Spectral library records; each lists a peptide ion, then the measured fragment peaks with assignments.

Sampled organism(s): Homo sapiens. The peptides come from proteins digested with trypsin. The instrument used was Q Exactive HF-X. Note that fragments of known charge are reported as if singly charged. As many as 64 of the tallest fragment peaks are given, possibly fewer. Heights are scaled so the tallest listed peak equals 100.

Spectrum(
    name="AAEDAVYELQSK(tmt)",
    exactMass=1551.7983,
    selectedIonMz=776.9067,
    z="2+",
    mz_array=np.array([102.055, 110.071, 115.086, 133.043, 136.076, 143.081, 143.118, 169.097, 169.134, 171.113, 175.119, 187.071, 197.128, 201.087, 213.536, 227.066, 230.170, 242.150, 245.077, 248.180, 258.108, 265.118, 272.124, 286.139, 293.113, 298.103, 316.114, 329.145, 341.145, 342.129, 357.176, 369.140, 369.176, 376.275, 387.151, 397.171, 413.166, 428.214, 430.193, 440.177, 441.198, 458.188, 463.308, 468.209, 486.219, 512.235, 529.262, 550.339, 557.256, 573.357, 574.340, 585.356, 591.366, 663.426, 704.451, 750.456, 815.483, 833.493, 865.482, 979.532, 996.557, 1068.068, 1095.625, 1326.545]),
    intensity_array=np.array([9, 20, 13, 9, 17, 27, 4, 11, 5, 7, 15, 11, 9, 17, 16, 7, 50, 9, 14, 14, 14, 6, 10, 16, 20, 13, 40, 14, 7, 7, 8, 15, 6, 53, 41, 7, 10, 5, 15, 7, 13, 33, 85, 5, 8, 7, 4, 25, 5, 6, 16, 14, 69, 5, 66, 8, 10, 50, 7, 4, 100, 5, 17, 8]),
    ann=["immonium E", "", "a_2", "", "immonium Y", "b_2", "internal-AV-CO", "", "", "internal-AV", "", "internal-DA", "", "internal-AE", "", "internal-ED-H2O", "whole tag", "internal-LQ", "internal-ED", "", "", "internal-YE-CO", "b_3", "internal-DAV", "internal-YE", "internal-AED-H2O", "internal-AED", "", "", "", "", "b_4-H2O", "", "y_1", "b_4", "", "", "", "a_5", "b_5-H2O", "", "b_5", "y_2", "", "", "", "a_6", "", "b_6", "y_3-H2O", "y_3-NH3", "", "y_3", "", "y_4", "", "y_5-H2O", "y_5", "", "y_6-NH3", "y_6", "", "y_7", ""]
)
Probability: 99%

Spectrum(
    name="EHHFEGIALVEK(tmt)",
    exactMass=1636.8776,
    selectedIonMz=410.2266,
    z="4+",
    mz_array=np.array([102.055, 106.050, 110.071, 116.034, 120.081, 134.045, 136.076, 143.118, 157.133, 175.156, 183.113, 201.123, 213.790, 230.170, 244.157, 248.181, 257.140, 267.109, 275.125, 285.135, 317.202, 343.254, 344.213, 358.162, 367.229, 376.276, 386.157, 396.165, 405.170, 414.176, 450.188, 457.298, 471.198, 472.297, 480.266, 487.308, 500.340, 505.318, 533.225, 551.235, 556.287, 572.324, 573.327, 581.313, 584.282, 585.380, 604.386, 609.308, 636.252, 655.319, 662.268, 662.438, 680.278, 686.410, 719.289, 737.300, 804.378, 807.327, 822.389, 832.372, 850.383, 893.425, 903.410, 921.421]),
    intensity_array=np.array([17, 3, 18, 3, 13, 11, 3, 7, 3, 3, 2, 4, 7, 28, 11, 4, 4, 7, 4, 9, 3, 3, 14, 3, 5, 85, 21, 3, 4, 3, 3, 13, 7, 9, 8, 25, 3, 100, 6, 7, 4, 20, 45, 4, 5, 3, 9, 24, 3, 5, 11, 4, 6, 2, 26, 44, 15, 17, 34, 7, 35, 7, 4, 26]),
    ann=["a_1", "", "immonium H", "", "immonium F", "", "", "", "", "", "", "", "", "whole tag", "y_2-H2O(2+)", "", "internal-HF-CO", "b_2", "internal-HH", "internal-HF", "", "", "", "", "", "y_1", "b_3-H2O", "internal-HFE-H2O", "", "internal-HFE", "", "", "internal-HFEG", "", "", "y_2-H2O", "", "y_2", "b_4-H2O", "b_4", "", "", "", "", "", "", "y_3", "", "", "", "b_5-H2O", "", "b_5", "", "b_6-H2O", "b_6", "", "", "a_7", "b_7-H2O", "b_7", "a_8", "b_8-H2O", "b_8"]
)
Probability: 99%